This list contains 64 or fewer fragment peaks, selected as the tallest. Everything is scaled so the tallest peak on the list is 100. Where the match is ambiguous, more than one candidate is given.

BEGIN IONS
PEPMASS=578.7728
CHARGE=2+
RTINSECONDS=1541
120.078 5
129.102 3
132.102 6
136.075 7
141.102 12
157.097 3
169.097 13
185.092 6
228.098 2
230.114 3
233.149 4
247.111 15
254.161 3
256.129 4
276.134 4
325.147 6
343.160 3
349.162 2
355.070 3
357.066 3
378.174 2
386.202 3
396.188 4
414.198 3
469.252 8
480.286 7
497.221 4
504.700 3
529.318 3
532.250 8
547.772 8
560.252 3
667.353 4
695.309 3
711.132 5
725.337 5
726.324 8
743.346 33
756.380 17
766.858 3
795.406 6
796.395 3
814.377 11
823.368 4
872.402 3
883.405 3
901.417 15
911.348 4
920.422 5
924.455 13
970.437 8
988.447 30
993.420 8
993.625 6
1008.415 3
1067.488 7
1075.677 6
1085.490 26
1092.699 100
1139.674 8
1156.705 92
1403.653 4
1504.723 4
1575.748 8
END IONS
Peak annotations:
ion	m/z
Imm-F	120.078
a2	141.102
b2	169.097
b3	256.129
y2-H2O	276.134
b4-H2O	325.147
b4	343.160
int PNH	349.162
a5	386.202
b5-H2O	396.188
b5	414.198
y4	532.250
y6-H2O	725.337
y6-NH3	726.324
y6	743.346
y7	814.377
y8-H2O	883.405
y8	901.417
y9-H2O	970.437
y9	988.447
y10-H2O	1067.488
y10	1085.490
Assignment: APSSAPNHTQF
Reliability: secure
Mods: none
Elemental formula: C50H73N15O17
Monoisotopic mass: 1155.5309 Da
Matched intensity: 34%
Bonds covered: 6 of 10

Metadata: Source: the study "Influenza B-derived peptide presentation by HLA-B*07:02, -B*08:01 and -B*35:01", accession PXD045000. Organism: Homo sapiens. Sample details: strain: C1R.B*07:02; material: B-lymphoblastoid cells; genotype: transfected with HLA-B*07:02; treatment: uninfected; extract: HLA class I peptides immunopurified with W6/32 antibody; fraction: pool 8. Which protease was used? None; the peptides were measured undigested. Acquisition instrument: Q Exactive.